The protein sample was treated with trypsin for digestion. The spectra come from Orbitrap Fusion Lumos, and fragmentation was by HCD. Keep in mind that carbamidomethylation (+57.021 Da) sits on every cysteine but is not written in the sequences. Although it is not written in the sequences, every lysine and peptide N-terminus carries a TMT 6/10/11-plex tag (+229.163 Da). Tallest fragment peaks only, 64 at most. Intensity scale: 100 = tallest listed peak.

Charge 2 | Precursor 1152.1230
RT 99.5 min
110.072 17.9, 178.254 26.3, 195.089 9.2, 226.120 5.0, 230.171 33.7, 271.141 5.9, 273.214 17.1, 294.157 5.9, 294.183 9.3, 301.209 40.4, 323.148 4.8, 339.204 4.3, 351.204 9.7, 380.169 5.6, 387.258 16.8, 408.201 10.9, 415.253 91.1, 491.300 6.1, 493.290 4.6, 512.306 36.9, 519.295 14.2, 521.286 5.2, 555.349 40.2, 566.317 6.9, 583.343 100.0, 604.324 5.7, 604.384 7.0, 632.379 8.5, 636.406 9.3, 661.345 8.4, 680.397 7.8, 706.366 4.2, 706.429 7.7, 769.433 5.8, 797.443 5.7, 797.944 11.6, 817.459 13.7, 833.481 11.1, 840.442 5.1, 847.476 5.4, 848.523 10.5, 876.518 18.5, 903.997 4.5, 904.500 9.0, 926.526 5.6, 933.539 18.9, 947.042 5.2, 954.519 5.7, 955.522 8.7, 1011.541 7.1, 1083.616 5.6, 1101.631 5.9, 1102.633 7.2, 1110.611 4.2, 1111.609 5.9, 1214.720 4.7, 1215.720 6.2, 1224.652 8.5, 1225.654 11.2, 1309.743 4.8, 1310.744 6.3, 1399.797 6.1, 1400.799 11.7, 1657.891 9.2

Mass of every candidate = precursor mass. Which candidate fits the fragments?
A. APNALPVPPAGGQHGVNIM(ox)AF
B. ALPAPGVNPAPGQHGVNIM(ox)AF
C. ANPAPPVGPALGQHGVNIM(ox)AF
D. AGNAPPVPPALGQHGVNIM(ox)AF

C: ANPAPPVGPALGQHGVNIM(ox)AF.

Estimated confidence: very strong, 99%
Fragment matches: 110.072: imm(H), 195.089: int(HG), 226.120: int(GPA), 230.171: whole tag, 271.141: int(GVN), 273.214: a1, 294.157: int(HGV), 294.183: int(PPV), 301.209: b1, 323.148: int(GQH), 339.204: int(GPAL), 351.204: int(PPVG), 380.169: int(GQHG), 387.258: a2, 408.201: int(HGVN), 415.253: b2, 512.306: b3, 519.295: int(PAPPVG), 555.349: a4, 566.317: b4-NH3, 583.343: b4, 604.324: int(PALGQH), 680.397: b5, 797.443: b15++, 840.442: y8-CH4SO, 848.523: a7, 876.518: b7, 903.997: b17++, 904.500: b17++ M+1, 933.539: b8, 1083.616: b10-H2O, 1101.631: b10, 1102.633: b10 M+1, 1214.720: b11, 1215.720: b11 M+1, 1399.797: b13